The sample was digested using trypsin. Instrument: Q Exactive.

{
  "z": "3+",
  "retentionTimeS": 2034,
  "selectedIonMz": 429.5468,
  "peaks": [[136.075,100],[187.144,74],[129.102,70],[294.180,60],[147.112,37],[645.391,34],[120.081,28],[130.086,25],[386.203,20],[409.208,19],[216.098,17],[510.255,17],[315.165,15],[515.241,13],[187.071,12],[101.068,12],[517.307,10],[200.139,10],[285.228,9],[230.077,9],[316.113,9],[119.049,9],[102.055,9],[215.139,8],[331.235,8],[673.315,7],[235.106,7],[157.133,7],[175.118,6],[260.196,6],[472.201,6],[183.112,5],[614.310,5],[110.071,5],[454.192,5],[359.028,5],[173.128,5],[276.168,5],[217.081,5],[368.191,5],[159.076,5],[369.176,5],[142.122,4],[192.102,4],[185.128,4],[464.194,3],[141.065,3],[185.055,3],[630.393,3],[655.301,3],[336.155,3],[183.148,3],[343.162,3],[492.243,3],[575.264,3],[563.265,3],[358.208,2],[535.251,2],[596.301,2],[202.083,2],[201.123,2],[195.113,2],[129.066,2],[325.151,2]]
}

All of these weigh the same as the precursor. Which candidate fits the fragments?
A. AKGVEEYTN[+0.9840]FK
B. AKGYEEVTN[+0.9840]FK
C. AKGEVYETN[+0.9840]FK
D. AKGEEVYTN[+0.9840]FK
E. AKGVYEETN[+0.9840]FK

AKGEEVYTN[+0.9840]FK, labeled D.

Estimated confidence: 99%
Fragment matches: immonium E 102.06, b3-H2O^2+ 120.08, y1-H2O 129.10, y1-NH3 130.09, immonium Y 136.08, y1 147.11, internal GE-CO 159.08, b2-NH3 183.11, internal GE 187.07, b2 200.14, internal TN[+0.9840] 217.08, y2-H2O 276.17, y2 294.18, internal KGE 315.17, internal GEE 316.11, a4 358.21, b4-H2O 368.19, b4-NH3 369.18, b4 386.20, y3 409.21, y4-H2O 492.24, y4 510.26, b5 515.24, y9-H2O^2+ 535.25, b6-H2O 596.30, b6 614.31, y5-H2O 655.30, y5 673.32